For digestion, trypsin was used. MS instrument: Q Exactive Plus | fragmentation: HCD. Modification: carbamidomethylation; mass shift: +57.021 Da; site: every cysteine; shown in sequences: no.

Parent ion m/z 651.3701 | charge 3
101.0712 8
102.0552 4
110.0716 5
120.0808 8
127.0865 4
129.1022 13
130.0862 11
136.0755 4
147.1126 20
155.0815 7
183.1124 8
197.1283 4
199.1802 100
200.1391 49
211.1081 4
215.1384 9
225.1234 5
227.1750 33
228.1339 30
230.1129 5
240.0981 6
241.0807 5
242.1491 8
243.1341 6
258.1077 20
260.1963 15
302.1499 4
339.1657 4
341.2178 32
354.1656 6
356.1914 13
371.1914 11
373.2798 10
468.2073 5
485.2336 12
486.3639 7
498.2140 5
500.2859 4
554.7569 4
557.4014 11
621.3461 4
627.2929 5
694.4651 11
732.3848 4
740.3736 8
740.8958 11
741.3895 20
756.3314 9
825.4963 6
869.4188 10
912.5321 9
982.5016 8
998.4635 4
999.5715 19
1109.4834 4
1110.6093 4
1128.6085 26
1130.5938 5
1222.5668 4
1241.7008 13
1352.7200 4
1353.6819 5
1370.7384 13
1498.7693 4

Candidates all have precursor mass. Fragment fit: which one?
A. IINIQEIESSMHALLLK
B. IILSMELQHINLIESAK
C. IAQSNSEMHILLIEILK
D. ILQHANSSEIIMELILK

A: IINIQEIESSMHALLLK. The matched b and y ions number 16 for A, 2 for B, 3 for C and 5 for D.

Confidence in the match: firm
Peak assignments: a2 (199.18) | int IN-CO (200.14) | b2 (227.18) | b3 (341.22) | int IN (228.13) | y10 (1128.61) | y1 (147.11) | y13-NH3++ (741.39) | int QE (258.11) | y9 (999.57) | y2 (260.20) | int NIQ (356.19) | y11 (1241.70) | y12 (1370.74) | y1-H2O (129.10) | int NIQE (485.23) | y1-NH3 (130.09) | y5 (557.40) | int IQE (371.19) | y13-H2O++ (740.90) | y6 (694.47) | y3 (373.28) | int EI-CO (215.14) | y8 (912.53) | imm(Q) (101.07) | int IQ (242.15) | y4 (486.36) | int QE-H2O (240.10) | y7 (825.50) | int EI (243.13) | int EI-H2O (225.12) | imm(H) (110.07) | int QE-CO (230.11) | y12-H2O (1352.72) | imm(E) (102.06) | y11++ (621.35) | y9++ (500.29)